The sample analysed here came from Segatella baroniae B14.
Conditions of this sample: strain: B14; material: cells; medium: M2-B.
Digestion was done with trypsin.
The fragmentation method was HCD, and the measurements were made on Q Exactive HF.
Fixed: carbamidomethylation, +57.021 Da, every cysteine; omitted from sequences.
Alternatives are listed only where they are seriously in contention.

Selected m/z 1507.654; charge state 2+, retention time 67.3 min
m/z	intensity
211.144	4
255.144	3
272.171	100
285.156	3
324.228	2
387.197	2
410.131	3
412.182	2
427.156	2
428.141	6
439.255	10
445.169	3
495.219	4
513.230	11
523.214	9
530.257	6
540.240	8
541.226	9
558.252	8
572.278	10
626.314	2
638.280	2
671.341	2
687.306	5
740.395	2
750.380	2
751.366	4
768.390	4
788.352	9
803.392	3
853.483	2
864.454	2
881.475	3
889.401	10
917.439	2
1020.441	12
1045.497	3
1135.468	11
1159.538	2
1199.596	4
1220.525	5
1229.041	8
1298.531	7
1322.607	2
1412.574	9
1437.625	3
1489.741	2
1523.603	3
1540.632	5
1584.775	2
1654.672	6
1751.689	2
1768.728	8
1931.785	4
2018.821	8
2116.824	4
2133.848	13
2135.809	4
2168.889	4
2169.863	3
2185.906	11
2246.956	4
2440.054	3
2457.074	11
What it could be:
1. TGDNGLPLIDSYNNQNYDMTTDNADPR [high]
Explained intensity: 81%
Cleavages seen: 19 of 26
Protein's organism: Segatella baroniae
Observed mass: 3013.293 Da
Annotated peaks: 272.171 y2; 387.197 y3; 572.278 y5; 687.306 y6; 788.352 y7; 889.401 y8; 1020.441 y9; 1135.468 y10; 1298.531 y11; 1412.574 y12; 1540.632 y13; 1654.672 y14; 1768.728 y15; 1931.785 y16; 2018.821 y17; 2133.848 y18; 2457.074 y21; 1229.041 y21 2+; 445.169 b5; 558.252 b6; 768.390 b8; 881.475 b9; 255.144 y2-NH3; 1523.603 y13-NH3; 1751.689 y15-NH3; 2116.824 y18-NH3; 2440.054 y21-NH3; 1220.525 y21-NH3 2+; 427.156 b5-H2O; 428.141 b5-NH3; 540.240 b6-H2O; 541.226 b6-NH3; 638.280 b7-NH3; 750.380 b8-H2O; 751.366 b8-NH3; 864.454 b9-NH3; 530.257 a6; 740.395 a8; 853.483 a9; 211.144 int LP; 285.156 int NGL; 324.228 int LPL; 439.255 int PLID